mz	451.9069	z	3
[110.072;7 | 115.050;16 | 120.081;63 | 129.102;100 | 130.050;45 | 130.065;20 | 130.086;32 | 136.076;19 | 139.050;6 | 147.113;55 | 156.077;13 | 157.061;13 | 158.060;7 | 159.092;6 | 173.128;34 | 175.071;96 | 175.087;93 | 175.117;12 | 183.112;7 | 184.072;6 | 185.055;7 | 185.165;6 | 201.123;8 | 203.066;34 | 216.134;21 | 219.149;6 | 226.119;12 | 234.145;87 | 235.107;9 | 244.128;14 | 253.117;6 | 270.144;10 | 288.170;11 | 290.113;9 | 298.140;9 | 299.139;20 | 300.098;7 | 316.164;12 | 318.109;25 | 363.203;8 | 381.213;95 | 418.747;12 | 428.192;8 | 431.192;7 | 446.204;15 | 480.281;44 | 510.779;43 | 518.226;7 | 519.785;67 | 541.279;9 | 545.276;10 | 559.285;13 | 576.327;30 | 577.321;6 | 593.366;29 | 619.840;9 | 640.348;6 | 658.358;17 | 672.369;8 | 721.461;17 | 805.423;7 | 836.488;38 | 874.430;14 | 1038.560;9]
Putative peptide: DSLW(ox)DKLVFSK - good
Mass error: +0.9 ppm
Share of listed intensity explained: 73%
Bonds covered: 10 of 10
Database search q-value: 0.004
Protein: Long-chain-fatty-acid--CoA ligase 5 (Acsl5, Q8JZR0)
Residues: 394-404
Marked peaks: 120.081 [imm(F)]; 129.102 [y1-H2O]; 130.086 [y1-NH3]; 147.113 [y1]; 159.092 [imm(W)]; 173.128 [internal SL-CO]; 175.071 [a2]; 183.112 [internal SL-H2O]; 185.055 [b2-H2O]; 201.123 [internal SL]; 203.066 [b2]; 216.134 [y2-H2O]; 234.145 [y2]; 235.107 [internal FS]; 244.128 [internal DK]; 288.170 [internal LW(ox)-CO]; 290.113 [internal W(ox)D-CO]; 298.140 [b3-H2O]; 316.164 [internal LW(ox)]; 318.109 [internal W(ox)D]; 363.203 [y3-H2O]; 381.213 [y3]; 418.747 [y7++]; 431.192 [internal LW(ox)D]; 446.204 [internal W(ox)DK]; 480.281 [y4]; 510.779 [y8-H2O++]; 518.226 [b4]; 519.785 [y8++]; 559.285 [internal LW(ox)DK]; 576.327 [y9++]; 593.366 [y5]; 619.840 [y10++]; 721.461 [y6]; 836.488 [y7]; 874.430 [b7]; 1038.560 [y8]

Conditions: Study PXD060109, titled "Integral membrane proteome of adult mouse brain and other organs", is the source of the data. Species sampled: Mus musculus. Experimental condition: genotype: wild type; material: intestine; extract: integral membrane fraction (carbonate-extracted); time: adult. Digestion protease: trypsin.